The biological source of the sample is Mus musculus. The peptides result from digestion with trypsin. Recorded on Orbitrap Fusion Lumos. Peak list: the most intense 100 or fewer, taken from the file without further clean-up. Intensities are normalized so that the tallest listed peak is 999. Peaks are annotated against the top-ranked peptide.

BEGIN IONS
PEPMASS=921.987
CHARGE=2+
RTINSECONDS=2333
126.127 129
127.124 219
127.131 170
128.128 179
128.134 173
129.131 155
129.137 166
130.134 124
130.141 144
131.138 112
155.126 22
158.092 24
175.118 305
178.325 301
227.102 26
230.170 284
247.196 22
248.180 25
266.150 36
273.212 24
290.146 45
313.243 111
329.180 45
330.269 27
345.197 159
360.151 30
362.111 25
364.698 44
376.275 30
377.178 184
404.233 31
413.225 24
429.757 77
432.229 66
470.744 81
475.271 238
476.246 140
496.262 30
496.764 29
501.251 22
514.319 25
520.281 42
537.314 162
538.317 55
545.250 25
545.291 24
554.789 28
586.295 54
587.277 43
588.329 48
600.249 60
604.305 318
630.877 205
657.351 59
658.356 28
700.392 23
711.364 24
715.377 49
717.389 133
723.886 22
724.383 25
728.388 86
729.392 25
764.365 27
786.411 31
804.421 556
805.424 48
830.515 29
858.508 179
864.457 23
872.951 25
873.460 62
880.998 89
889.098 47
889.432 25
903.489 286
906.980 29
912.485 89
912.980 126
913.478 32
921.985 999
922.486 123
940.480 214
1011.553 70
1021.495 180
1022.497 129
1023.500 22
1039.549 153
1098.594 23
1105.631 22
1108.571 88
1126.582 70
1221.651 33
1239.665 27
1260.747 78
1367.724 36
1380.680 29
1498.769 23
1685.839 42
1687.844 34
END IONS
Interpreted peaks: 175.118 (y1), 290.146 (y2), 377.178 (y3), 476.246 (y4), 604.305 (y5), 717.389 (y6), 804.421 (y7), 903.489 (y8), 1260.747 (y9), 630.877 (y9^2+), 1498.769 (y11), 345.197 (b1), 432.229 (b2), 940.480 (b4), 1039.549 (b5), 1126.582 (b6), 1239.665 (b7), 1367.724 (b8), 158.092 (y1-NH3), 360.151 (y3-NH3), 586.295 (y5-H2O), 587.277 (y5-NH3), 786.411 (y7-H2O), 1108.571 (b6-H2O), 554.789 (b6-H2O^2+), 1221.651 (b7-H2O), 404.233 (a2), 912.485 (a4), 1011.553 (a5), 912.980 (precursor-H2O^2+), 921.985 (precursor^2+), 329.180 (int. SIQ), 230.170 (cleaved tag), 126.127 (tag reporter), 127.124 (tag reporter), 127.131 (tag reporter), 128.128 (tag reporter), 128.134 (tag reporter), 129.131 (tag reporter), 129.137 (tag reporter), 130.134 (tag reporter), 130.141 (tag reporter), 131.138 (tag reporter), 805.424 (y7 M+1), 913.478 (precursor-H2O^2+ M+1), 922.486 (precursor^2+ M+1)
Top hit: [TMT6plex]-DSC[Trioxidation]K[TMT6plex]VSIQVSDR - 90%
Elemental formula: C69[13C]8H133N19[15N]2O28S
Theoretical neutral mass: 1841.9559 Da
Backbone bonds with an ion: 11 of 11
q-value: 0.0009
Neutral mass: 1841.959 Da
Order not shown by the fragments: none